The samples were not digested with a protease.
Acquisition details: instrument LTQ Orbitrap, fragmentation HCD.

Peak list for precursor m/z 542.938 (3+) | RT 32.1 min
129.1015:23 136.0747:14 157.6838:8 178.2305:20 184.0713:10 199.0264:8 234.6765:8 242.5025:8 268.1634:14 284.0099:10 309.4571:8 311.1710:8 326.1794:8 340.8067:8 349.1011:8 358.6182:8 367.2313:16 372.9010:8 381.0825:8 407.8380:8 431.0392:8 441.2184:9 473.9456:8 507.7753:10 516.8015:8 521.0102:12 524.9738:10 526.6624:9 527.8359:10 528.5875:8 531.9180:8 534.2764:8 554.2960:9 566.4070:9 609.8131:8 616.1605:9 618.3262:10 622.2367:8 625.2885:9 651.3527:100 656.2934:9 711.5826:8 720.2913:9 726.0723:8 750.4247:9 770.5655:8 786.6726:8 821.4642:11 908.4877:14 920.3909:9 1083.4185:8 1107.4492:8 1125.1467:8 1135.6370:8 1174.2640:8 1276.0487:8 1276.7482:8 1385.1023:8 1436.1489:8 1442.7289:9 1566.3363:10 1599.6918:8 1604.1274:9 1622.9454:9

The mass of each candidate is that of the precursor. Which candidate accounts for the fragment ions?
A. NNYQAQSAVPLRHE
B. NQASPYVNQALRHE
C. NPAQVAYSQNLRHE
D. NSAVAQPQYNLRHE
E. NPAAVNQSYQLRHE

It's A: NNYQAQSAVPLRHE.

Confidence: near certain
Ion assignments: 441.2184 (y_3), 554.2960 (y_4), 651.3527 (y_5), 326.1794 (y_5 2+), 750.4247 (y_6), 821.4642 (y_7), 908.4877 (y_8), 618.3262 (y_11 2+), 609.8131 (y_11-NH3 2+), 268.1634 (internal-AVP), 136.0747 (immonium Y)